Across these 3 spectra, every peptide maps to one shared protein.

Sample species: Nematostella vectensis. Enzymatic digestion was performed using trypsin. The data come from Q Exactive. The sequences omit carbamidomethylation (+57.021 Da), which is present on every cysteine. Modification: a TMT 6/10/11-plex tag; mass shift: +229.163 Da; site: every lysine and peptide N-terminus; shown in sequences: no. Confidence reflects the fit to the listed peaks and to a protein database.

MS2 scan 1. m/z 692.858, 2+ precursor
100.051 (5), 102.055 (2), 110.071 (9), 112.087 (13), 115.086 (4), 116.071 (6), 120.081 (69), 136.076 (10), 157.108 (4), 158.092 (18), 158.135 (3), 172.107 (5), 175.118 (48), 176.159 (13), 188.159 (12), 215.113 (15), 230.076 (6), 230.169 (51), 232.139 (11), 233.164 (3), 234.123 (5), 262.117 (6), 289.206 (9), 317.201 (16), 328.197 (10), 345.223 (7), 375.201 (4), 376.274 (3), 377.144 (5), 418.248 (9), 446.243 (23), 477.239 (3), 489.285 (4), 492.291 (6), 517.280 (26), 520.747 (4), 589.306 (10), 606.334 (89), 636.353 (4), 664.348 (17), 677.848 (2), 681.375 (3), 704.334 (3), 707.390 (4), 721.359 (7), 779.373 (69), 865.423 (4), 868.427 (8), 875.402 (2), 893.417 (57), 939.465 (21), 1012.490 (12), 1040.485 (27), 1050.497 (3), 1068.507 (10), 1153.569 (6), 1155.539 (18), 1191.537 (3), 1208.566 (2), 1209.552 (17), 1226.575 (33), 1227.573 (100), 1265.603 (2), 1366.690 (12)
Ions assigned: {"175.118": "y1 +R", "232.139": "y2 +G", "345.223": "y3 +L", "492.291": "y4 +F", "606.334": "y5 +N", "721.359": "y6 +D", "868.427": "y7 +F", "939.465": "y8 +A", "1068.507": "y9 +E", "317.201": "b1 +S", "446.243": "b2 +E", "517.280": "b3 +A", "664.348": "b4 +F", "779.373": "b5 +D", "893.417": "b6 +N", "1040.485": "b7 +F", "1153.569": "b8 +L", "157.108": "y1-H2O", "158.092": "y1-NH3", "215.113": "y2-NH3", "328.197": "y3-NH3", "589.306": "y5-NH3", "704.334": "y6-NH3", "1050.497": "y9-H2O", "875.402": "b6-H2O", "289.206": "a1", "418.248": "a2", "489.285": "a3", "636.353": "a4", "865.423": "a6", "1012.490": "a7", "230.076": "internal-DN", "234.123": "internal-NF-CO", "262.117": "internal-NF", "375.201": "internal-NFL", "377.144": "internal-FDN", "102.055": "imm E", "112.087": "imm R-NH3", "120.081": "imm F", "230.169": "cleaved tag"}
Peptide call: SEAFDNFLGR
ID confidence: 99%
Close rivals: none in contention

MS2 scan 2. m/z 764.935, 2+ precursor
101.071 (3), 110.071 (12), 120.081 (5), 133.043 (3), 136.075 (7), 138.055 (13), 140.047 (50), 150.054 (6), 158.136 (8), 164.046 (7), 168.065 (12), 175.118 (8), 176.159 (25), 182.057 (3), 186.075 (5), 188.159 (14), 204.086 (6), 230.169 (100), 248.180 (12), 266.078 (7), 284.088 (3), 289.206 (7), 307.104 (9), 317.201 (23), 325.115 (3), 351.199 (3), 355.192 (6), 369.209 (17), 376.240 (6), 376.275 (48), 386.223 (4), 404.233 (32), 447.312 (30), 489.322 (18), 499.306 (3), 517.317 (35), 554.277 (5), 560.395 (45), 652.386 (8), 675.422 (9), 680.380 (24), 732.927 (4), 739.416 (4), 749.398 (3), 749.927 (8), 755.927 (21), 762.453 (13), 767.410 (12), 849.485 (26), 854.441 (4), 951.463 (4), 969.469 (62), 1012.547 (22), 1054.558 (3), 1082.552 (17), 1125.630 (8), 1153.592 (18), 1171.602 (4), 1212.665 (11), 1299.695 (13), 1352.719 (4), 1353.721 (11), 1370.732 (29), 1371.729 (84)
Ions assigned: {"376.275": "y1 +K", "447.312": "y2 +A", "560.395": "y3 +I", "675.422": "y4 +D", "762.453": "y5 +S", "849.485": "y6 +S", "1012.547": "y7 +Y", "1125.630": "y8 +L", "1212.665": "y9 +S", "317.201": "b1 +S", "404.233": "b2 +S", "517.317": "b3 +L", "680.380": "b4 +Y", "767.410": "b5 +S", "854.441": "b6 +S", "969.469": "b7 +D", "1082.552": "b8 +I", "1153.592": "b9 +A", "386.223": "b2-H2O", "499.306": "b3-H2O", "749.398": "b5-H2O", "951.463": "b7-H2O", "289.206": "a1", "376.240": "a2", "489.322": "a3", "652.386": "a4", "739.416": "a5", "1054.558": "a8", "755.927": "precursor-H2O^2", "136.075": "imm Y", "230.169": "cleaved tag"}
Peptide call: SSLYSSDIAK
ID confidence: 99%
Close rivals: none in contention

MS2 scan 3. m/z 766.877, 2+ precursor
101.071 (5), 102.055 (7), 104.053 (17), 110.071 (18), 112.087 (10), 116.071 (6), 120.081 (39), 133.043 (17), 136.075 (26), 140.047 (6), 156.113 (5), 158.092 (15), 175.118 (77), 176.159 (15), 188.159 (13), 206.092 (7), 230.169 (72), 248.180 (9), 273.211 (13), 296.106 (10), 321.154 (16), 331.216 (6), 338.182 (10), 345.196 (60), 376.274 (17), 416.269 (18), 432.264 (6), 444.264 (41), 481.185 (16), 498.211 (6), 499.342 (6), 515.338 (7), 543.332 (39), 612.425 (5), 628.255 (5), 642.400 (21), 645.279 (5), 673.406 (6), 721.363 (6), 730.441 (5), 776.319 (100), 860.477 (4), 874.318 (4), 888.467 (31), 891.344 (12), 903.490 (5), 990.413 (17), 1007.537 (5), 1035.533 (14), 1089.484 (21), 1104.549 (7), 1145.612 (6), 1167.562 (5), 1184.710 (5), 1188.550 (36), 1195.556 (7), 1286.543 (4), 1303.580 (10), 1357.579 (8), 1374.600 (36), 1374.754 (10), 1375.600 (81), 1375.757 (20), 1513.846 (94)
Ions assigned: {"175.118": "y1 +R", "338.182": "y2 +Y", "498.211": "y3 +C", "645.279": "y4 +F", "776.319": "y5 +M", "891.344": "y6 +D", "990.413": "y7 +V", "1089.484": "y8 +V", "1188.550": "y9 +V", "345.196": "b1 +D", "444.264": "b2 +V", "543.332": "b3 +V", "642.400": "b4 +V", "888.467": "b6 +DM", "1035.533": "b7 +F", "1195.556": "b8 +C", "158.092": "y1-NH3", "321.154": "y2-NH3", "481.185": "y3-NH3", "628.255": "y4-NH3", "874.318": "y6-NH3", "416.269": "a2", "515.338": "a3", "860.477": "a6", "1007.537": "a7", "1167.562": "a8", "104.053": "imm M", "112.087": "imm R-NH3", "120.081": "imm F", "133.043": "imm C(cam)", "136.075": "imm Y", "230.169": "cleaved tag"}
Peptide call: DVVVDMFCYR
ID confidence: 99%
Close rivals: none in contention

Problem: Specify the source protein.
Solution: Dehydrogenase E1 component domain-containing protein (NEMVEDRAFT_v1g145936, A7T4U0).

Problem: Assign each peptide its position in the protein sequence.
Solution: SEAFDNFLGR (69-78), SSLYSSDIAK (278-287), DVVVDMFCYR (321-330).

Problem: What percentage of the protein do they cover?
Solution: In residues: 30 of 351, or 9%.